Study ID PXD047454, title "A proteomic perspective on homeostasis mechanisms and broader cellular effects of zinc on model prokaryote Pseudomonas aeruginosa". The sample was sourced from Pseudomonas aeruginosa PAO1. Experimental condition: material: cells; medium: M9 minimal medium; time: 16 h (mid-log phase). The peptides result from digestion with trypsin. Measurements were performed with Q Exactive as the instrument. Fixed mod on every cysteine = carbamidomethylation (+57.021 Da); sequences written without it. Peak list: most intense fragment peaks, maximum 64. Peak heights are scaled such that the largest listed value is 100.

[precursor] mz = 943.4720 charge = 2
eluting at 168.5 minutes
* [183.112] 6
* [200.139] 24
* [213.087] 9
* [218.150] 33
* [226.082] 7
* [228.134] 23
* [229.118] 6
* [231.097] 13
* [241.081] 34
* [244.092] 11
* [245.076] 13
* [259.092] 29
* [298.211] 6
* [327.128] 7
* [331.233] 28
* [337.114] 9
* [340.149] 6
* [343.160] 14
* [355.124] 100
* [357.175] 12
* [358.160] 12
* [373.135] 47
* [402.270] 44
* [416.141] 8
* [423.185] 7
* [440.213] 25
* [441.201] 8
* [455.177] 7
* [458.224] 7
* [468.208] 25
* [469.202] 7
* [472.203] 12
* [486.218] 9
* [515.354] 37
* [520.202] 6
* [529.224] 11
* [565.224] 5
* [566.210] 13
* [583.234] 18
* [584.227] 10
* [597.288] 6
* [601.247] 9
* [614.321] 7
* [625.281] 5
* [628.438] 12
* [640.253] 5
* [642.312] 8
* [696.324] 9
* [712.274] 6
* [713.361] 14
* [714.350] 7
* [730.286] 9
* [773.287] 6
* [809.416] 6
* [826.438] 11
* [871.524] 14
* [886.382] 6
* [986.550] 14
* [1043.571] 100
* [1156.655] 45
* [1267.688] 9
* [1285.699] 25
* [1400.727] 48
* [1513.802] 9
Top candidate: EENLDELGDNEILALAK (confidence 0.99)
Modifications: none | Molecular formula: C80H132N20O32 | Calculated mass: 1884.9317 Da | Organism: Pseudomonas aeruginosa
Marked peaks:
b3-H2O+ 355.12
y10+ 1043.57
y13+ 1400.73
b3+ 373.14
y11+ 1156.66
y4+ 402.27
y5+ 515.35
b2-H2O+ 241.08
y2+ 218.15
b2+ 259.09
y3+ 331.23
y12+ 1285.70
b4-H2O+ 468.21
y2-H2O+ 200.14
int(NL) 228.13
b5-H2O+ 583.23
int(NLD) 343.16
y9+ 986.55
y8+ 871.52
a2+ 231.10
int(DE) 245.08
int(ENLD) 472.20
int(ENL) 357.18
int(LDE) 358.16
y6+ 628.44
int(EN) 244.09
y14+ 1513.80
b4+ 486.22
b5+ 601.25
b6+ 730.29
y12-H2O+ 1267.69
int(GDNE) 416.14
a4+ 458.22
int(EN-H2O) 226.08
int(LDE-H2O) 340.15
b6-H2O+ 712.27
int(LD) 229.12
int(ILA) 298.21